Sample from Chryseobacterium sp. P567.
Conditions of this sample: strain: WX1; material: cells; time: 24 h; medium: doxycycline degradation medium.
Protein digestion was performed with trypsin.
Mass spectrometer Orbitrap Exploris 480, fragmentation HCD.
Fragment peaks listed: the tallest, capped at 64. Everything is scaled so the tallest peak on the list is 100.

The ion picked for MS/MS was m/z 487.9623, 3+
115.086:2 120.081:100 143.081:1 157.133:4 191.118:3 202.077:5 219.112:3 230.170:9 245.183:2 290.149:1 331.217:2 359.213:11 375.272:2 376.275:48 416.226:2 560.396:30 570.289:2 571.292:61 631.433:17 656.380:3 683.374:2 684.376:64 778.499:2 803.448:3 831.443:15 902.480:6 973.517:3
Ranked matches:
1. [+229.1629]-EPDIFAAIK[+229.1629] - very strong
Theoretical neutral mass: 1460.8645 Da
Precursor error: +0.4 ppm
Bond coverage: 7 of 8
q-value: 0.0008
Source protein: Phosphoenolpyruvate carboxykinase (ATP) (pckA, A0A411DR61)
Protein positions: 292-300
Residues the ladder does not order: P2-D3
Peaks accounted for: 376.275 (y1), 245.183 (y2^2), 560.396 (y3), 631.433 (y4), 778.499 (y5), 359.213 (b1), 571.292 (b3), 684.376 (b4), 831.443 (b5), 902.480 (b6), 973.517 (b7), 331.217 (a1), 656.380 (a4), 803.448 (a5), 115.086 (internal-AA-CO), 143.081 (internal-AA), 191.118 (internal-FA-CO), 219.112 (internal-FA), 290.149 (internal-FAA), 120.081 (imm. F), 230.170 (cleaved tag)